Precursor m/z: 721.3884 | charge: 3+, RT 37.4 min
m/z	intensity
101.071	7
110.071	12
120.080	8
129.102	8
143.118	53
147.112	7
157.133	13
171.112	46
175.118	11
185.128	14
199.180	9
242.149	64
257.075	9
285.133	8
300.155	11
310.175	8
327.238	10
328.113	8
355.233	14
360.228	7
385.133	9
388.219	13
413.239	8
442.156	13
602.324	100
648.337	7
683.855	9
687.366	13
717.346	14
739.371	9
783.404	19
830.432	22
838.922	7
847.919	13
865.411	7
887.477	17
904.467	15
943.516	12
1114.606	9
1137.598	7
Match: AVALLEAQAGTGHIIDPATSAR
Probability: 99%
Precursor mass error: -2.7 ppm
Backbone bonds with an ion: 13 of 21
Protein's organism: Homo sapiens
Measured neutral mass: 2161.143 Da
Order taken from the database: A1-V2, A7-Q8, G10-T11, G12-H13, P17-A21
What each peak is: y1 (175.118), y6 (602.324), y7 (717.346), y8 (830.432), y9 (943.516), y11 (1137.598), y13²⁺ (648.337), y14²⁺ (683.855), y16²⁺ (783.404), y17²⁺ (847.919), y18²⁺ (904.467), b2 (171.112), b3 (242.149), b4 (355.233), y15-NH3²⁺ (739.371), y17-H2O²⁺ (838.922), a2 (143.118), a4 (327.238), AL-CO internal (157.133), AL internal (185.128), imm Q (101.071), imm H (110.071)

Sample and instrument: The sample material stems from Homo sapiens. The sample: run type: fraction series; strain: HCCLM3; material: cells; health: hepatocellular carcinoma; method: Q Exactive, data-dependent LC-MS/MS. Fragmentation technique: HCD.